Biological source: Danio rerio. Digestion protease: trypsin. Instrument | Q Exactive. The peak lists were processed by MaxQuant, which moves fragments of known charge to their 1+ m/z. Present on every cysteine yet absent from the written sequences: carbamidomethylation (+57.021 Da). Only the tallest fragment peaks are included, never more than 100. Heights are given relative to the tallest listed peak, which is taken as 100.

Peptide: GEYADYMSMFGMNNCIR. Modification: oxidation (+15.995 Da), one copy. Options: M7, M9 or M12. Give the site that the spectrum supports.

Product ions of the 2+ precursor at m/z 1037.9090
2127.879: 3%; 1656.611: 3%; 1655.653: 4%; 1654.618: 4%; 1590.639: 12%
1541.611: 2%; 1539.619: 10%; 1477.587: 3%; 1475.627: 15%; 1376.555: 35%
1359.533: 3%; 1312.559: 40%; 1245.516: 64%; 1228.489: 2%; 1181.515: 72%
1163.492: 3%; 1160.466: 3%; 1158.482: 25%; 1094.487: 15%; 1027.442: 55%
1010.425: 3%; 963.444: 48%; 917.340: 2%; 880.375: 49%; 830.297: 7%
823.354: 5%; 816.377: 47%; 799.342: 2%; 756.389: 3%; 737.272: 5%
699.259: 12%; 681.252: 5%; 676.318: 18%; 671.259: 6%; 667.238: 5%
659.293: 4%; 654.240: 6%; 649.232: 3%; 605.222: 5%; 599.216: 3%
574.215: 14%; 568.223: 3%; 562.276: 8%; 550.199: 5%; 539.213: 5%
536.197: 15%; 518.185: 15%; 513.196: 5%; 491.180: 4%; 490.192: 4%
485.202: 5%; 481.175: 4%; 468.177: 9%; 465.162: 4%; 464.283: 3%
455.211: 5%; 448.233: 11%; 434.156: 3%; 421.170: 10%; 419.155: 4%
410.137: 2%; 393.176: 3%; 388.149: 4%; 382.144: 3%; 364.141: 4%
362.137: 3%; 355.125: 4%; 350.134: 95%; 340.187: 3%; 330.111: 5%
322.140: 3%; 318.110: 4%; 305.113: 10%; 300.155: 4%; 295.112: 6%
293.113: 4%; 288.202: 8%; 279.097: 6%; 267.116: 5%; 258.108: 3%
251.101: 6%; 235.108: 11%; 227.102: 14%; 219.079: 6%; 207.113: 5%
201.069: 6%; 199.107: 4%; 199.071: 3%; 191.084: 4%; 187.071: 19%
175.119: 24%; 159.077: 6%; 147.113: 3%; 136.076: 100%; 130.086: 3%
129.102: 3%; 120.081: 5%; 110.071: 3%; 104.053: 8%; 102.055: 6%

The observation of y6 at 823.354, y7 at 880.375 and y8 at 1027.442 is consistent with M12 and inconsistent with M9. y7 at 880.375, y8 at 1027.442 and y10 at 1245.516 can be matched with the modification on M12, but not with it on M7. The peptide is GEYADYMSMFGM[+15.9949]NNCIR; the site is M12.

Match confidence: high, 99%
Ion assignments: 175.12 (y1) | 288.20 (y2) | 448.23 (y3) | 562.28 (y4) | 676.32 (y5) | 823.35 (y6) | 880.38 (y7) | 1027.44 (y8) | 1158.48 (y9) | 1245.52 (y10) | 1376.56 (y11) | 1539.62 (y12) | 187.07 (b2) | 350.13 (b3) | 421.17 (b4) | 536.20 (b5) | 699.26 (b6) | 830.30 (b7) | 917.34 (b8) | 659.29 (y5-NH3) | 816.38 (y7-CH4SO) | 963.44 (y8-CH4SO) | 1010.43 (y8-NH3) | 1094.49 (y9-CH4SO) | 1181.52 (y10-CH4SO) | 1228.49 (y10-NH3) | 1312.56 (y11-CH4SO) | 1359.53 (y11-NH3) | 1475.63 (y12-CH4SO) | 1590.64 (y13-CH4SO) | 518.19 (b5-H2O) | 681.25 (b6-H2O) | 159.08 (a2) | 322.14 (a3) | 393.18 (a4) | 191.08 (internal MS-CO) | 201.07 (internal MS-H2O) | 207.11 (internal YA-CO) | 219.08 (internal MS) | 235.11 (internal YA) | 251.10 (internal DY-CO) | 267.12 (internal YM-CO) | 279.10 (internal DY) | 293.11 (internal EY) | 295.11 (internal YM) | 382.14 (internal YMS) | 410.14 (internal DYM) | 481.18 (internal ADYM) | 513.20 (internal YADY) | 102.06 (imm(E)) | 104.05 (imm(M)) | 120.08 (imm(F)) | 136.08 (imm(Y))